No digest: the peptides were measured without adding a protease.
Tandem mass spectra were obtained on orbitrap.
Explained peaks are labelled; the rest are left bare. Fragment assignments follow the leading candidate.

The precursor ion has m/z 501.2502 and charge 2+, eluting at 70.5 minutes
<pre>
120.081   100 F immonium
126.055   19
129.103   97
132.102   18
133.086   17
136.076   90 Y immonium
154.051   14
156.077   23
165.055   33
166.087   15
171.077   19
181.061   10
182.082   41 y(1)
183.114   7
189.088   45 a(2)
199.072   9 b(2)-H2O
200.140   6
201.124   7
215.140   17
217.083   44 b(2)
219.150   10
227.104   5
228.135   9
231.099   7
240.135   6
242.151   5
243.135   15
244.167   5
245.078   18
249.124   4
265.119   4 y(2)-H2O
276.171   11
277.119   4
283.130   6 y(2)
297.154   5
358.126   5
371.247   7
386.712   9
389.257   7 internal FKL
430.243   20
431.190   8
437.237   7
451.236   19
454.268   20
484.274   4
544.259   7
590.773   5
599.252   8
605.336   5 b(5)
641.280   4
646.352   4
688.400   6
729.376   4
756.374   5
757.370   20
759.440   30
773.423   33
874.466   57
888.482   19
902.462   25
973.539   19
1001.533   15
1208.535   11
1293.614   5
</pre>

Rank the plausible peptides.
SEFKLNTY
Confidence: 0.95

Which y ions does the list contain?
y1 and y2.

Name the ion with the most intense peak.
m/z 120.081 is assigned as F immonium, that is, the immonium ion of phenylalanine.